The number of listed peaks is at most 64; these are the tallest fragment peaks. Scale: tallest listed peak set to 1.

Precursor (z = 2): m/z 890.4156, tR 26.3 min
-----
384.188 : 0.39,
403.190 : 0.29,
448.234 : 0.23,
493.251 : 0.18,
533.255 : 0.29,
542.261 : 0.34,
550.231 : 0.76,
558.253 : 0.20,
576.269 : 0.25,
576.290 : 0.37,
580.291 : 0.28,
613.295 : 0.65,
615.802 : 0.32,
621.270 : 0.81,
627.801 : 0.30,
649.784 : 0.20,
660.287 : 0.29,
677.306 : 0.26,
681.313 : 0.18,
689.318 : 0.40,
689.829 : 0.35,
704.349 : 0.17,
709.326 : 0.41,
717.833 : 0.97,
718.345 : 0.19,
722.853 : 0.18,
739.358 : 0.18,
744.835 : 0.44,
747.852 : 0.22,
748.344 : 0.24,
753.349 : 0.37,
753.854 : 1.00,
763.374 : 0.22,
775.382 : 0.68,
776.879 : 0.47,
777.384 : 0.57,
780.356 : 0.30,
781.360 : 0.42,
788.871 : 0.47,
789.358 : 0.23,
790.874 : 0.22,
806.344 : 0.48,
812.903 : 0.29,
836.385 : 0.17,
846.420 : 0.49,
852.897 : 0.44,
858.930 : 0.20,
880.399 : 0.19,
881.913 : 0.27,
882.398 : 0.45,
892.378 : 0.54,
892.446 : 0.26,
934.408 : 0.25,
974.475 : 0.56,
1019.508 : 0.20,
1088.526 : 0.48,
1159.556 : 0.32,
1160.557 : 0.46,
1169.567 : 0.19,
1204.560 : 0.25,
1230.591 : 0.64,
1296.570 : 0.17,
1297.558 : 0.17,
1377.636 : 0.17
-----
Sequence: NPHVQQAAQNAAM(+15.99)GAAQG
Estimated confidence: 99%
Mods: oxidation on M13; Molecular formula: C71H114N26O26S; Intensity explained: 53%; Backbone bonds with an ion: 14 of 17; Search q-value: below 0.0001; Protein: Secretory carrier-associated membrane protein 5 (SCAMP5, Q8TAC9); Residues: 197-214; Taxon: Homo sapiens; Cleavage: one end was not made by the enzyme; Residues whose order the peaks leave open: N1-V4
Fragment matches:
403.190,y5
448.234,b4
493.251,int(HVQQ)
550.231,y6
576.290,b5
580.291,b11^2
615.802,b12^2
621.270,y7
689.318,b13^2
704.349,b6
709.326,b14-NH3^2
717.833,b14^2
744.835,b15-NH3^2
753.349,b15^2
775.382,b7
780.356,b16-NH3^2
788.871,b16^2
806.344,y9
846.420,b8
852.897,b17^2
881.913,parent-NH3^2
934.408,y10
974.475,b9
1088.526,b10
1159.556,b11
1160.557,b11 M+1
1204.560,y13
1230.591,b12
1377.636,b13

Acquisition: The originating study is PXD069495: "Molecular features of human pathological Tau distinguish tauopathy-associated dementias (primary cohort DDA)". The sample analysed here came from Homo sapiens. Sample conditions: material: cerebral cortex; clinical group: chronic traumatic encephalopathy; extract: sarkosyl-insoluble fraction. Proteins were digested with trypsin. Mass spectrometer used: timsTOF Pro.